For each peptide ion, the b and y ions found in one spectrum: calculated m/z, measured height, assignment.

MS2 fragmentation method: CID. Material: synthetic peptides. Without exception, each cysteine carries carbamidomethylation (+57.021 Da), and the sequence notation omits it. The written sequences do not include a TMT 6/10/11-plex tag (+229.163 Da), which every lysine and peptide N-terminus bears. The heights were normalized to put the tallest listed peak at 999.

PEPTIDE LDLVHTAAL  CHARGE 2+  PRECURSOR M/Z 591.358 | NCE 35
375.224	10	y4
404.250	170	b5²⁺
454.774	360	b6²⁺
458.281	60	b2
490.292	470	b7²⁺
512.283	80	y5
525.811	999	b8²⁺
571.365	30	b3
670.434	200	b4
724.435	20	y7
807.493	100	b5

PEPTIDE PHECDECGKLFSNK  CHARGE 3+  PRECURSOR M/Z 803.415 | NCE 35
376.276	60	y1
377.181	20	b4²⁺
419.255	10	y5²⁺
464.282	40	b2
490.319	40	y2
499.216	10	b6²⁺
577.351	110	y3
593.324	60	b3
597.884	20	y6²⁺
626.395	50	y7²⁺
706.410	130	y8²⁺
724.419	120	y4
753.355	30	b4
770.932	999	y9²⁺
786.371	140	b9²⁺
828.445	50	y10²⁺
837.503	60	y5
842.913	80	b10²⁺
868.382	200	b5
908.460	120	y11²⁺
916.447	160	b11²⁺
959.963	20	b12²⁺
972.982	100	y12²⁺
997.425	40	b6
1016.985	70	b13²⁺
1041.511	70	y13²⁺
1157.455	10	b7
1214.477	10	b8
1251.782	10	y7

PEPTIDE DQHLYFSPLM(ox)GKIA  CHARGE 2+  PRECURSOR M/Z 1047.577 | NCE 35
345.197	375	b1
473.256	250	b2
610.315	749	b3
617.418	250	y4
723.399	874	b4
886.462	874	b5
946.511	624	b12²⁺
974.591	624	y7
1003.053	999	b13²⁺
1033.530	500	b6
1061.623	375	y8
1120.562	375	b7
1208.691	500	y9
1371.754	749	y10
1484.839	250	y11

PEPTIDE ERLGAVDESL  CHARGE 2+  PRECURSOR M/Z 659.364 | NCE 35
219.134	10	y2
359.213	10	b1
378.732	10	b5²⁺
428.266	30	b6²⁺
485.780	999	b7²⁺
515.314	20	b2
550.301	240	b8²⁺
593.817	150	b9²⁺
628.398	10	b3
756.457	20	b5
855.525	30	b6
959.516	30	y9
970.552	30	b7
1099.594	30	b8

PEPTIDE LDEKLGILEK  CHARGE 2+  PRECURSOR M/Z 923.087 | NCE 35
343.254	70	b1
376.276	380	y1
458.281	370	b2
505.318	200	y2
529.337	20	b5²⁺
557.847	50	b6²⁺
587.324	140	b3
614.389	110	b7²⁺
618.402	330	y3
629.929	250	y7²⁺
670.931	130	b8²⁺
694.450	999	y8²⁺
731.486	100	y4
735.453	250	b9²⁺
751.963	280	y9²⁺
788.508	480	y5
901.592	380	y6
944.582	280	b4
1057.666	310	b5
1114.687	190	b6
1227.771	330	b7
1258.850	200	y7
1340.855	220	b8
1387.892	310	y8
1469.898	380	b9
1502.919	130	y9

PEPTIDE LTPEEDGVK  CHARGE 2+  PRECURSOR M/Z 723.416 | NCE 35
343.254	310	b1
376.276	539	y1
444.302	440	b2
453.243	20	y6²⁺
475.344	60	y2
501.769	80	y7²⁺
532.366	999	y3
541.355	40	b3
552.293	70	y8²⁺
647.393	200	y4
670.397	589	b4
776.435	170	y5
799.440	130	b5
905.478	80	y6
914.467	809	b6
971.488	80	b7
1002.531	949	y7
1070.557	170	b8
1103.578	350	y8